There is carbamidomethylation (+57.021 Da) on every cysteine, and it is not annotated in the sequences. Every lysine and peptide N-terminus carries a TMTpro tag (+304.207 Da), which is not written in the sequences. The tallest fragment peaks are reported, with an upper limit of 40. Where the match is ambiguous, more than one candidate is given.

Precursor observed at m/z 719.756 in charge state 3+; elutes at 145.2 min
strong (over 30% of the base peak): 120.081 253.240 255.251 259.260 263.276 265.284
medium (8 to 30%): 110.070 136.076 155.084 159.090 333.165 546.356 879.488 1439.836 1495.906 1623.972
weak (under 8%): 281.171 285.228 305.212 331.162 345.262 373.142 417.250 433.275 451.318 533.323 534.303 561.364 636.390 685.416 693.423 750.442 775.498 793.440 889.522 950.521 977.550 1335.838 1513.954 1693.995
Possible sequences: {"QIFGEAIKQPGITF": "strong"}
Matched intensity: 17%; Taxon: Cricetulus griseus; Observed mass: 2156.246 Da; Peptide ends: one end was not made by the enzyme; Order taken from the database: I7-K8, P10-G11, I12-F14
Matched peaks: 433.275 (b1 +Q) | 546.356 (b2 +I) | 693.423 (b3 +F) | 750.442 (b4 +G) | 879.488 (b5 +E) | 950.521 (b6 +A) | 1495.906 (b8 +IK) | 1623.972 (b9 +Q) | 889.522 (b11++ +PG) | 120.081 (imm. F) | 305.212 (intact tag)

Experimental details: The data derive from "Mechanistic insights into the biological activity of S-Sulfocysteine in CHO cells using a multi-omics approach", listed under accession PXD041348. Sample species: Cricetulus griseus. Proteins were digested with trypsin. The data come from timsTOF Pro.